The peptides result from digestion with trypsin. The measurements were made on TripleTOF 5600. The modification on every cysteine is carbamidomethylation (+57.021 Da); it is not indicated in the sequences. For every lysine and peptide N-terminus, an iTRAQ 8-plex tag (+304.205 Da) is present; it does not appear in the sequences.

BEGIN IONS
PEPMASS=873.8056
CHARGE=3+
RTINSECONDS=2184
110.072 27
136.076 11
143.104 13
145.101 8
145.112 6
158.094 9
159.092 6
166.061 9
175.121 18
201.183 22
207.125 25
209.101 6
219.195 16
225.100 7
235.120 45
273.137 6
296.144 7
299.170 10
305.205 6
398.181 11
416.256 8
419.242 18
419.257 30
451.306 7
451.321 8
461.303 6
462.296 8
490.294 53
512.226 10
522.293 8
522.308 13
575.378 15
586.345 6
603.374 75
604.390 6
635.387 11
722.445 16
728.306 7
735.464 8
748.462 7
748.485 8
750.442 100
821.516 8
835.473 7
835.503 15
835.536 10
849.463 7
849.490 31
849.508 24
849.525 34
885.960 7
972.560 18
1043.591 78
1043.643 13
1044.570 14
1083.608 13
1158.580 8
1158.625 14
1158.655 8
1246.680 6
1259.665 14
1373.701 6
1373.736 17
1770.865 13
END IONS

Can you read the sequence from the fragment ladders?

The precursor sits at m/z 873.8056 with charge 3+, so the neutral mass is 2618.395 Da.

Stepping through the y ions from the C-terminus, beginning from water plus a proton (19.018):
y1 175.121: +156.103 = R
y? 522.308: +347.187 = residues left unassigned
y? 635.387: +113.079 = L/I
y? 748.462: +113.075 = L/I
y? 835.503: +87.041 = S
y? 972.560: +137.057 = H
y? 1043.591: +71.031 = A
y? 1158.625: +115.034 = possibly D
y? 1259.665: +101.040 = T
y? 1373.701: +114.036 = N
y? 1770.865: +397.164 = residues left unassigned
Last y -> MH+ (whole peptide): 848.54 = residues left unassigned

b ladder from the N-terminus, baseline proton = 1.007:
b1 419.257: +418.250 = N with the terminal +304.21
b2 490.294: +71.037 = A
b3 603.374: +113.080 = L/I
b4 750.442: +147.068 = F
b5 849.508: +99.066 = V
b7 1083.608: +234.100 = a gap that could be A + Y, or F + S, or H + P
b8 1246.680: +163.072 = Y

The steps fix NALFV<234.100>YNT<115.034>AHSLL<347.187>R, where a mass stands for residues that they leave open. I and L are not distinguished.

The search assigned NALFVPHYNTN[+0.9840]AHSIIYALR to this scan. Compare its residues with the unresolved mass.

PH weighs 234.112, for the gap of 234.100.
N[+0.9840] weighs 115.027, for the gap of 115.034.
YAL weighs 347.185, for the gap of 347.187.
Total: 2618.391 Da calculated, 2618.395 Da from the precursor.

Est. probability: 98%
Peak labels:
b4	750.442
y9	1043.591
b3	603.374
b2	490.294
PH internal	235.120
b1	419.257
imm(H)	110.072
PH-CO internal	207.125
b5	849.508
y8	972.560
y1	175.121
a4	722.445
y7	835.503
a3	575.378
y10	1158.625
y11	1259.665
y4	522.308
y15	1770.865
b7	1083.608
PHY internal	398.181
y5	635.387
imm(Y)	136.076
PHYN internal	512.226
y1-NH3	158.094
a2	462.296
a5	821.516
y15 2+	885.960
y6	748.462
b8	1246.680
AH internal	209.101
b3-NH3	586.345
y12	1373.701